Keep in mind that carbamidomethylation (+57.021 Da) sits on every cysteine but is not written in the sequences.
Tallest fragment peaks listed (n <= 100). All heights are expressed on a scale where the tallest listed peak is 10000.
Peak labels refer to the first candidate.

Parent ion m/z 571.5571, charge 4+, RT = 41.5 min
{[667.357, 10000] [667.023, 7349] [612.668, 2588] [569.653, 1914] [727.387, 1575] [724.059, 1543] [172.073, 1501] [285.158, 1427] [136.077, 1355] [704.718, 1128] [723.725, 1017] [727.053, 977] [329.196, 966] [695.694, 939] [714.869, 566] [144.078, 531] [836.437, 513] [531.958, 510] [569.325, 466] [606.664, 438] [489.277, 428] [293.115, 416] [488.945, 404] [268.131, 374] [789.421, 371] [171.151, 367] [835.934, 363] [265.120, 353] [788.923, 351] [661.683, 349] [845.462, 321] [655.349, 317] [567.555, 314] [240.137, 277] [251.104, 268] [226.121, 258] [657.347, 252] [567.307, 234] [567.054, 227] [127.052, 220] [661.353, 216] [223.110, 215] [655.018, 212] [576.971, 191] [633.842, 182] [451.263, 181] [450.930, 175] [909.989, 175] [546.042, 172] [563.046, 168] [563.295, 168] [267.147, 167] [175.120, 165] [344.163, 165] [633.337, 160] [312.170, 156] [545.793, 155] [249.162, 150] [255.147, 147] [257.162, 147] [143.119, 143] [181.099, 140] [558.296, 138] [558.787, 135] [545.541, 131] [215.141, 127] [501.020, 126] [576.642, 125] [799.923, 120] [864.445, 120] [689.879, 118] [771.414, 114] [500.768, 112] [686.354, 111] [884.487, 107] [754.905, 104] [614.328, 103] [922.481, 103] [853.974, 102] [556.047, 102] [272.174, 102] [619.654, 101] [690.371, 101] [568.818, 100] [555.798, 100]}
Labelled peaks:
* 136.077 = imm(Y)
* 144.078 = a2
* 172.073 = b2
* 226.121 = internal PAG
* 257.162 = a3
* 265.120 = internal YE-CO
* 267.147 = b3-H2O
* 268.131 = b3-NH3
* 285.158 = b3
* 293.115 = internal YE
* 450.930 = y13+++
* 451.263 = y13+++ iso1
* 488.945 = y14+++
* 489.277 = y14+++ iso1
* 531.958 = y15+++
* 567.054 = precursor-H2O++++
* 567.307 = precursor-H2O++++ iso1
* 567.555 = precursor-H2O++++ iso2
* 569.325 = y11++
* 569.653 = y16+++
* 612.668 = y17+++
* 667.023 = y18+++
* 667.357 = y18+++ iso1
* 704.718 = y19+++
* 723.725 = y20+++
* 724.059 = y20+++ iso1
* 788.923 = y15-NH3++
* 789.421 = y15-NH3++ iso1
* 845.462 = y16-NH3++
* 853.974 = y16++
* 909.989 = y17-NH3++
Proposed sequence: NGLYEIENGRPRNPAGRTGLV
Confidence: confident
Precursor error: +5.0 ppm; Matched intensity: 72%; Backbone bonds with an ion: 9 of 20; Source protein: ADP-ribose pyrophosphatase, mitochondrial (NUDT9, Q9BW91); Protein's organism: Homo sapiens; Precursor neutral mass: 2282.199 Da; Residues the ladder does not order: G9-R10, P11-V21

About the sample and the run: Biological source: Homo sapiens. Ions fragmented via HCD.